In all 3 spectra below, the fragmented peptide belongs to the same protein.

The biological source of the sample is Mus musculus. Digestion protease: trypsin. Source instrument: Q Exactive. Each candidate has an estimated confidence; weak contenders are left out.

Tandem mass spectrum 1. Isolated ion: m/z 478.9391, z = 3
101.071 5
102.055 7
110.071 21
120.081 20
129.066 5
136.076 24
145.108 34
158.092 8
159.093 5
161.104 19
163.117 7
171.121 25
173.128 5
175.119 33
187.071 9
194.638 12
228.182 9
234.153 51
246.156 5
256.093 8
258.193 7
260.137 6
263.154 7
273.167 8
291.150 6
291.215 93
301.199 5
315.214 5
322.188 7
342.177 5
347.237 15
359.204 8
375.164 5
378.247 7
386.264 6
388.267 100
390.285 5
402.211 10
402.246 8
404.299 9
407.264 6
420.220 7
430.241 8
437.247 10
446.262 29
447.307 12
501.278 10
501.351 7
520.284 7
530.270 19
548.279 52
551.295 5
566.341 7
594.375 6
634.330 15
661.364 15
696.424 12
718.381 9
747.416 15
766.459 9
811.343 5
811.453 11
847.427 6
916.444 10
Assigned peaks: y1 = 291.215; y2 = 388.267; y2^2 = 194.638; y3 = 501.351; b3 = 420.220; b4 = 548.279; b5 = 661.364; b6 = 718.381; b7 = 847.427; b3-H2O = 402.211; b4-H2O = 530.270; b8-H2O = 916.444; a4 = 520.284; immonium Q = 101.071; immonium E = 102.055; intact tag = 145.108
Top hit: (+144.10)-STSQIGESLPK(+144.10)
Conf.: near certain, 99%

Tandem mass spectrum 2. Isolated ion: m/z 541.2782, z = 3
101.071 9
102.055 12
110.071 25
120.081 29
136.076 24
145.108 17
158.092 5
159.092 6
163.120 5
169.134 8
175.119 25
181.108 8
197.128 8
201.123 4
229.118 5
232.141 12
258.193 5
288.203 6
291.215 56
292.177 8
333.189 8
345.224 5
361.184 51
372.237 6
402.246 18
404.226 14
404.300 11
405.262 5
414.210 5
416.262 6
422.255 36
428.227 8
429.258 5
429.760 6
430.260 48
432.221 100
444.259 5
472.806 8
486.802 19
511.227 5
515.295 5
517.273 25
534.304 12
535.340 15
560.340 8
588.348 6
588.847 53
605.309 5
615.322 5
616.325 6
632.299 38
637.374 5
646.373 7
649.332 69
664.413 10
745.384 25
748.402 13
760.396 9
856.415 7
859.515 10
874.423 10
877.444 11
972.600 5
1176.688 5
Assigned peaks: y1 = 175.119; y2 = 288.203; y3 = 402.246; y4 = 517.273; y5 = 632.299; y6 = 745.384; y7 = 874.423; b1 = 292.177; b2 = 405.262; b3 = 534.304; b4 = 649.332; b5 = 748.402; b6 = 877.444; y1-NH3 = 158.092; y7-H2O = 856.415; immonium E = 102.055; immonium F = 120.081; intact tag = 145.108
Top hit: (+144.10)-FLEDVELDDNIR
Conf.: near certain, 99%

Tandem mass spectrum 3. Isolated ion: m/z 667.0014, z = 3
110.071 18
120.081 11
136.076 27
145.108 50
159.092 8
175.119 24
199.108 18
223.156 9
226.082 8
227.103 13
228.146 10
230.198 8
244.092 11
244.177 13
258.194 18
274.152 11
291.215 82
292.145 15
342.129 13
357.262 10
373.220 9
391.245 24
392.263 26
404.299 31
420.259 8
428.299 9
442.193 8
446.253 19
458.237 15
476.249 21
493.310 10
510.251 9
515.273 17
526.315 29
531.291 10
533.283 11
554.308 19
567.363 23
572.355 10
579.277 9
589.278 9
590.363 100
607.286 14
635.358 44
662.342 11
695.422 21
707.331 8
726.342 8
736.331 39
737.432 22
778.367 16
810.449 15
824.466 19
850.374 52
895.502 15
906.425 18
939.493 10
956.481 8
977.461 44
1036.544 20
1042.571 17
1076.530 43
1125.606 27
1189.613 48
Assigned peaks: y1 = 291.215; y2 = 404.299; y3 = 567.363; y5 = 695.422; y6 = 810.449; y7 = 939.493; y8 = 1036.544; b1 = 274.152; b3 = 476.249; b4 = 607.286; b5 = 736.331; b6 = 850.374; b3-H2O = 458.237; b4-H2O = 589.278; internal DGA = 244.092; internal PED = 342.129; immonium Y = 136.076; intact tag = 145.108
Top hit: (+144.10)-ETTMENIPEDGAYIK(+144.10)
Conf.: near certain, 99%

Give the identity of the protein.
Dynein axonemal heavy chain 3 (Dnah3, Q8BW94).